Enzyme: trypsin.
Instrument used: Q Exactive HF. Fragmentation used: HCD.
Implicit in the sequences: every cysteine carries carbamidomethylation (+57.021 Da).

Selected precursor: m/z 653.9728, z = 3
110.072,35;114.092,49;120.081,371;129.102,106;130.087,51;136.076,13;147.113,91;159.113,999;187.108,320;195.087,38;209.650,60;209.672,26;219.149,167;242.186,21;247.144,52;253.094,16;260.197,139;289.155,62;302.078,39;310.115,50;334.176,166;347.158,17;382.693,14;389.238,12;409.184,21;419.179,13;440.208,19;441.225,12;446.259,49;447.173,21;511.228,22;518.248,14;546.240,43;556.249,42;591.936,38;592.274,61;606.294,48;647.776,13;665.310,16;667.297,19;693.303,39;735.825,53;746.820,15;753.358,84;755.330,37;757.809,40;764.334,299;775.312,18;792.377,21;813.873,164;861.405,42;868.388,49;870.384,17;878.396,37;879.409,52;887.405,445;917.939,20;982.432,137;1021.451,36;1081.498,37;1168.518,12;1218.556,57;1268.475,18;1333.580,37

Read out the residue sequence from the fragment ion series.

The neutral mass calculated from the precursor m/z 653.9728 and charge 3+ is 1958.897 Da.

y series, C-terminal end first, starting from the mass of water plus a proton (19.018):
y1 147.113: +128.095 = K
y2 260.197: +113.084 = L/I
y3 389.238: +129.041 = E
y4 446.259: +57.021 = G
y5 606.294: +160.035 = C(+57.02)
y6 753.358: +147.064 = F
y7 868.388: +115.030 = D
y8 982.432: +114.044 = N
y9 1081.498: +99.066 = V
y10 1218.556: +137.058 = H
y11 1333.580: +115.024 = D
Last y -> MH+ (whole peptide): 626.32 = unidentified residues

b series, reading in from the N-terminus, initial value a proton (1.007):
b2 187.108: +186.101 = tentatively S + V, order unknown
b3 334.176: +147.068 = F
b? 879.409: +545.233 = unidentified residues

Across the two ladders, b 334.176 to the complement of y 1333.580: 293.16 = tentatively H + R, order unknown

From these steps alone: [gap 186.101]F[gap 293.16]DHVNDFCGELK. Leu and Ile weigh the same, so both are written L.

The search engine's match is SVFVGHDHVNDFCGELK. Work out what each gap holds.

Gap 186.101 -> SV (186.100)
Gap 293.16 -> VGH (293.149)
The whole peptide comes to 1958.894 Da, against 1958.897 measured.

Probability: 99%
Labelled peaks: y1+ 147.113, y2+ 260.197, y3+ 389.238, y4+ 446.259, y5+ 606.294, y6+ 753.358, y7+ 868.388, y8+ 982.432, y9+ 1081.498, y10+ 1218.556, y11+ 1333.580, y11++ 667.297, y12++ 735.825, y13++ 764.334, y14++ 813.873, y15++ 887.405, y15+++ 591.936, b2+ 187.108, b3+ 334.176, b8+ 879.409, b8++ 440.208, y1-H2O+ 129.102, y1-NH3+ 130.087, y2-H2O+ 242.186, y13-H2O++ 755.330, y15-H2O++ 878.396, b8-H2O+ 861.405, a2+ 159.113, int GH 195.087, int VF-CO 219.149, int VF 247.144, int HD 253.094, int GHD 310.115, int VGHD 409.184, int FVGH 441.225, int GHDH 447.173, H immonium 110.072, F immonium 120.081, y15+++ 13C 592.274